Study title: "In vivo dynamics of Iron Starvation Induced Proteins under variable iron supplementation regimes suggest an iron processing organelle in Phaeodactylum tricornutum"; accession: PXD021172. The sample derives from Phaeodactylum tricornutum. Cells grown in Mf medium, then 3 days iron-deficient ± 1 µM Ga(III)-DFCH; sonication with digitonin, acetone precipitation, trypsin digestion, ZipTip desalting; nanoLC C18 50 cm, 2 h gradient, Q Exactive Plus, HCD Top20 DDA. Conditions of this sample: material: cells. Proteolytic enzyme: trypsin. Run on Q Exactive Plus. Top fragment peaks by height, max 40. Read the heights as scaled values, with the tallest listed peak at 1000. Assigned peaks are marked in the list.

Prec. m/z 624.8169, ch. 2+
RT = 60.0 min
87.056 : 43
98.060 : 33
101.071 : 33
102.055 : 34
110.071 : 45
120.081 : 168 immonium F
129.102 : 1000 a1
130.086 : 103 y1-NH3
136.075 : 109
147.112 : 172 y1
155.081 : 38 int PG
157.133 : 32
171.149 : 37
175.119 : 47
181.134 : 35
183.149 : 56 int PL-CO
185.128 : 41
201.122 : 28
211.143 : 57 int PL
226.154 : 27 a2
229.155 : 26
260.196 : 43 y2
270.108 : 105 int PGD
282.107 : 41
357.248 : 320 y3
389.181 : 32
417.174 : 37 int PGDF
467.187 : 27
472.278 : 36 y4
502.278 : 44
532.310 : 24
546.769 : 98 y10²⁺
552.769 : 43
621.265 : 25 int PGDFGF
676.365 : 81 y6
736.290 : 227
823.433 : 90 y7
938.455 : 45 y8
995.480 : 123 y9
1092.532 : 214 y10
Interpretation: (cam)-VPGDFGFDPLK (high)
Modifications: carbamidomethylation on the N-terminus
Chemical formula: C59H85N13O17
Calculated mass: 1247.6186 Da
Precursor error: +0.5 ppm
Bonds covered: 9 of 10
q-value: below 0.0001
Neutral mass: 1247.619 Da
Order taken from the database: G6-F7